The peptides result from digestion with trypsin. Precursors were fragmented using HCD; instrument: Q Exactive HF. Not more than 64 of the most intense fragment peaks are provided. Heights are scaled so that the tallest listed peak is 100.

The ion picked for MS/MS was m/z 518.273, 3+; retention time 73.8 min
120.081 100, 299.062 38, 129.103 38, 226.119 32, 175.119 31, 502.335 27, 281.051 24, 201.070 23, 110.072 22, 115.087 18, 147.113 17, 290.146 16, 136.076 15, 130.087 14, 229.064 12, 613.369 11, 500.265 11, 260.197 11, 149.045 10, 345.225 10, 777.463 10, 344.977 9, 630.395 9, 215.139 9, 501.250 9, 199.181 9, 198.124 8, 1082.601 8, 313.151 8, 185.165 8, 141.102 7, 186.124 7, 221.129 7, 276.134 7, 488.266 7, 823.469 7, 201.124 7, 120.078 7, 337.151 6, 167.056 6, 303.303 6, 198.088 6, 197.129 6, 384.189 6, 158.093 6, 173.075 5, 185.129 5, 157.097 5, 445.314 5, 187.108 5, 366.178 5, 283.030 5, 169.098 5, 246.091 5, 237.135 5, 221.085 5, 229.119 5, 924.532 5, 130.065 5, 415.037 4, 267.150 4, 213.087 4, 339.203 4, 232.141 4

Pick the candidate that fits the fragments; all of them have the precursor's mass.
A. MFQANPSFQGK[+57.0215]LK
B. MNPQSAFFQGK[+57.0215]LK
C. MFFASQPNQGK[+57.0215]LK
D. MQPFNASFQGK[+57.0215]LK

Answer: B

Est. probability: 0.90
What each peak is: 120.081 Imm-F, 129.103 y1-H2O, 130.087 y1-NH3, 147.113 y1, 229.064 b2-NH3, 246.091 b2, 260.197 y2, 313.151 internal-PQS, 384.189 internal-PQSA, 445.314 y3, 502.335 y4, 613.369 y5-NH3, 630.395 y5, 777.463 y6, 924.532 y7, 1082.601 y9